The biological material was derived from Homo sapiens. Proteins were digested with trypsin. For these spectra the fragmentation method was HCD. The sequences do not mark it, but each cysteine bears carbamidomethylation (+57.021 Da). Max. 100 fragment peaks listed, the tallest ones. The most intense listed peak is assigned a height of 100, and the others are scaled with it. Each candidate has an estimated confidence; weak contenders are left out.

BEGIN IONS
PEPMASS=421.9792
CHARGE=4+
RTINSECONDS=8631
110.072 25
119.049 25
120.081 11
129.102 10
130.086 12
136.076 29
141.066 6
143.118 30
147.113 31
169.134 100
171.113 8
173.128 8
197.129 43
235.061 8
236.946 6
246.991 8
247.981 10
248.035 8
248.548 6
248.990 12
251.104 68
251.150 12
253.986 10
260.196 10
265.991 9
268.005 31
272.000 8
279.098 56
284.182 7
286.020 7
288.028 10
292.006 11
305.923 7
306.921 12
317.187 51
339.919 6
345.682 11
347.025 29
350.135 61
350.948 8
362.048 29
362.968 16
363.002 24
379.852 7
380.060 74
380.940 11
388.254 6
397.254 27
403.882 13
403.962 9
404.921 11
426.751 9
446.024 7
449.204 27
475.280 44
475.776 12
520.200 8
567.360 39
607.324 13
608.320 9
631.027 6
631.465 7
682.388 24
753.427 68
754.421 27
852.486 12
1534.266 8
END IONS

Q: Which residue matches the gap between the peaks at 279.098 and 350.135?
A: The observed gap, 71.037, agrees with the residue mass of alanine (A), 71.037.

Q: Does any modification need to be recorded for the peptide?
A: No, none to report.

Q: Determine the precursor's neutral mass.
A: With 1.00728 as the proton mass, (m/z − 1.00728) × 4 = 1683.888 Da.

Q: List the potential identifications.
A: DYAVSTVPVADGLHLK (prob. 99%)

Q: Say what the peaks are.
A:
110.072: Imm-H
129.102: y1-H2O
130.086: y1-NH3
136.076: Imm-Y
143.118: int(AV-CO)
147.113: y1
169.134: int(VP-CO)
171.113: int(AV)
197.129: int(VP)
251.104: a2
251.150: int(LH)
260.196: y2
279.098: b2
284.182: y5^2+
317.187: y9^3+
350.135: b3
397.254: y3
426.751: y8^2+
449.204: b4
475.280: y9^2+
567.360: y5
682.388: y6
753.427: y7
852.486: y8